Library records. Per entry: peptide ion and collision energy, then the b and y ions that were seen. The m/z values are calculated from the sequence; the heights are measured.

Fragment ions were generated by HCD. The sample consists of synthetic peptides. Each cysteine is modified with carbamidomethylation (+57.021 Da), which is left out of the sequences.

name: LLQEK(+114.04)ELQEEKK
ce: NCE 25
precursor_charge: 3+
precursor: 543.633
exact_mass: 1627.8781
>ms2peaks
147.113 / 20 (y1)
227.175 / 200 (b2)
275.208 / 50 (y2)
355.234 / 30 (b3)
387.721 / 40 (y6 2+)
404.250 / 20 (y3)
484.277 / 10 (b4)
533.293 / 60 (y4)
573.312 / 70 (y8 2+)
637.833 / 170 (y9 2+)
661.352 / 60 (y5)
701.862 / 999 (y10 2+)
758.404 / 480 (y11 2+)
774.436 / 40 (y6)
855.457 / 30 (b6)
903.478 / 20 (y7)
1145.616 / 10 (y8)
$$$$

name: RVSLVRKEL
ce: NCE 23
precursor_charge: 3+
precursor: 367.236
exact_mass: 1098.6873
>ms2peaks
132.102 / 220 (y1)
256.177 / 30 (b2)
322.708 / 30 (y5 2+)
343.209 / 200 (b3)
356.235 / 130 (b6 2+)
389.239 / 30 (y3)
420.282 / 559 (b7 2+)
456.293 / 250 (b4)
472.300 / 40 (y8 2+)
484.804 / 999 (b8 2+)
545.341 / 120 (y4)
555.361 / 20 (b5)
644.409 / 90 (y5)
844.525 / 50 (y7)
$$$$

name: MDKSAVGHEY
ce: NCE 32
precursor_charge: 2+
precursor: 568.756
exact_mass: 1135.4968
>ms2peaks
182.081 / 679 (y1)
247.075 / 220 (b2)
311.124 / 130 (y2)
413.697 / 509 (b8 2+)
445.722 / 549 (y8 2+)
448.183 / 410 (y3)
462.202 / 220 (b4)
478.219 / 549 (b9 2+)
503.235 / 400 (y9 2+)
505.204 / 529 (y4)
604.273 / 430 (y5)
632.307 / 160 (b6)
675.310 / 569 (y6)
762.342 / 999 (y7)
826.388 / 330 (b8)
890.437 / 320 (y8)
1005.464 / 320 (y9)
$$$$

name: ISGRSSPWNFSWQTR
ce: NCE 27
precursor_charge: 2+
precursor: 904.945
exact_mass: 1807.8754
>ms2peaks
175.119 / 708 (y1)
414.246 / 624 (b4)
501.278 / 250 (b5)
588.310 / 500 (b6)
590.305 / 208 (y4)
611.294 / 250 (y9 2+)
677.337 / 624 (y5)
804.887 / 208 (y13 2+)
824.405 / 291 (y6)
848.403 / 166 (y14 2+)
871.442 / 375 (b8)
938.448 / 416 (y7)
985.485 / 375 (b9)
1132.553 / 291 (b10)
1219.585 / 291 (b11)
1221.580 / 999 (y9)
1308.612 / 624 (y10)
1395.644 / 833 (y11)
1405.665 / 291 (b12)
1634.771 / 291 (b14)
$$$$

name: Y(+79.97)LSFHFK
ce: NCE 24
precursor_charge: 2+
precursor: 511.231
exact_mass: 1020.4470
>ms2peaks
147.113 / 70 (y1)
294.181 / 160 (y2)
333.174 / 30 (y5 2+)
357.121 / 180 (b2)
389.716 / 60 (y6 2+)
431.240 / 120 (y3)
444.153 / 60 (b3)
578.309 / 140 (y4)
665.341 / 999 (y5)
728.280 / 110 (b5)
778.425 / 70 (y6)
875.349 / 60 (b6)
$$$$

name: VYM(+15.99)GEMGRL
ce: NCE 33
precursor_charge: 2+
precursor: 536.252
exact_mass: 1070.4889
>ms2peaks
132.102 / 50 (y1)
263.139 / 190 (b2)
345.224 / 100 (y3)
405.186 / 90 (y7 2+)
410.174 / 30 (b3)
476.265 / 230 (y4)
486.717 / 120 (y8 2+)
605.308 / 80 (y5)
662.329 / 999 (y6)
809.364 / 599 (y7)
972.428 / 120 (y8)
$$$$

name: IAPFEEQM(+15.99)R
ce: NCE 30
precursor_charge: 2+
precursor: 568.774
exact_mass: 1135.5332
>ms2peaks
175.119 / 10 (y1)
185.128 / 60 (b2)
428.187 / 30 (y6 2+)
450.213 / 30 (y3)
476.713 / 999 (y7 2+)
512.232 / 70 (y8 2+)
579.255 / 70 (y4)
708.298 / 220 (y5)
855.367 / 180 (y6)
952.419 / 160 (y7)
$$$$

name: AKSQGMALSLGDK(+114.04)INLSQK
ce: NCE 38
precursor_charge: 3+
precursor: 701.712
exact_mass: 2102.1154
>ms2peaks
147.113 / 470 (y1)
200.139 / 529 (b2)
275.171 / 190 (y2)
287.171 / 140 (b3)
362.203 / 669 (y3)
472.251 / 100 (b5)
472.780 / 60 (y7 2+)
475.287 / 350 (y4)
558.804 / 70 (y9 2+)
589.330 / 999 (y5)
603.292 / 250 (b6)
674.329 / 420 (b7)
702.414 / 639 (y6)
787.413 / 240 (b8)
874.445 / 200 (b9)
944.552 / 150 (y7)
987.529 / 90 (b10)
1059.579 / 150 (y8)
1116.601 / 490 (y9)
1159.578 / 70 (b12)
1229.685 / 100 (y10)
1316.717 / 190 (y11)
$$$$

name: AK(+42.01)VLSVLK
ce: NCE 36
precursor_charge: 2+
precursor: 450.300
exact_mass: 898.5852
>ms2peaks
147.113 / 440 (y1)
242.150 / 999 (b2)
260.197 / 639 (y2)
341.218 / 220 (b3)
359.265 / 180 (y3)
446.297 / 450 (y4)
559.381 / 480 (y5)
658.450 / 759 (y6)
828.555 / 70 (y7)
$$$$

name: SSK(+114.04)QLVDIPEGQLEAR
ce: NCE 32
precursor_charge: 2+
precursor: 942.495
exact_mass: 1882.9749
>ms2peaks
175.119 / 30 (y1)
246.156 / 90 (y2)
375.199 / 30 (y3)
417.209 / 130 (b3)
488.283 / 30 (y4)
545.268 / 60 (b4)
616.341 / 10 (y5)
658.352 / 80 (b5)
673.363 / 140 (y6)
757.420 / 70 (b6)
802.405 / 30 (y7)
855.439 / 20 (b15 2+)
872.447 / 50 (b7)
899.458 / 999 (y8)
985.531 / 50 (b8)
1012.542 / 430 (y9)
1127.569 / 529 (y10)
1226.638 / 390 (y11)
1339.722 / 260 (y12)
1467.780 / 110 (y13)
$$$$

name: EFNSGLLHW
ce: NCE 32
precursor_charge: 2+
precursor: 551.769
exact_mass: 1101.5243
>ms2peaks
205.097 / 170 (y1)
277.118 / 130 (b2)
342.156 / 999 (y2)
391.161 / 30 (b3)
455.240 / 360 (y3)
568.324 / 140 (y4)
625.346 / 509 (y5)
712.378 / 490 (y6)
826.421 / 519 (y7)
973.489 / 20 (y8)
$$$$